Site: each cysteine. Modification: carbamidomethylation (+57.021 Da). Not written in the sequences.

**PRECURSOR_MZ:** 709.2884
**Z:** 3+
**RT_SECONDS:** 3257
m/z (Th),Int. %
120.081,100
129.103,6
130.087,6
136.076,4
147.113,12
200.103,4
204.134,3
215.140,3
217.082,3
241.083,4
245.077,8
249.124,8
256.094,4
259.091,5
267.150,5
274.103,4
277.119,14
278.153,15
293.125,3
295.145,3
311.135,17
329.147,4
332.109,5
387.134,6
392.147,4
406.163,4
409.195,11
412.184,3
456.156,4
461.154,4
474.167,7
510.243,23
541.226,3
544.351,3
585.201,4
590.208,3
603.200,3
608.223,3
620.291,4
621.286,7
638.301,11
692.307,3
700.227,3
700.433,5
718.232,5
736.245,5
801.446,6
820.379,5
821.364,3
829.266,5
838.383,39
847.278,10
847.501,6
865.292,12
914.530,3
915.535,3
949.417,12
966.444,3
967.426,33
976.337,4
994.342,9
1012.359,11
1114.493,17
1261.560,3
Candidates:
- EGSMSEDEFFQ(+0.98)EAQTMMK	0.99
Precursor mass error: +5.1 ppm
Share of listed intensity explained: 84%
From protein: Cytoplasmic tyrosine-protein kinase BMX (BMX, P51813)
Position in protein: 449-466
Neutral mass: 2124.843 Da
Peak labels: Imm-F (120.081), y7 (838.383), y8 (967.426), y4 (510.243), internal-EAQ-H2O (311.135), y9 (1114.493), y2 (278.153), internal-EF (277.119), b8 (865.292), y1 (147.113), y8-H2O (949.417), y3 (409.195), y5 (638.301), b9 (1012.359), b8-H2O (847.278), b9-H2O (994.342), internal-EF-CO (249.124), internal-ED (245.077), b5-H2O (474.167), y1-H2O (129.103), b4-H2O (387.134), y1-NH3 (130.087), internal-SED (332.109), b7-H2O (718.232), y7-H2O (820.379), internal-FF-CO (267.150), b7 (736.245), internal-Q(+0.98)E (259.091), internal-Q(+0.98)E-H2O (241.083), y5-H2O (620.291), internal-AQ (200.103), internal-DEF (392.147), internal-SEDE (461.154), internal-FQ(+0.98)E (406.163), b3 (274.103), b3-H2O (256.094), internal-EAQ (329.147), internal-SE (217.082), internal-FF (295.145), y10 (1261.560), y6-NH3 (692.307)

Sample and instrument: Sample organism: Homo sapiens. Cleaved with trypsin. Precursors were fragmented using HCD.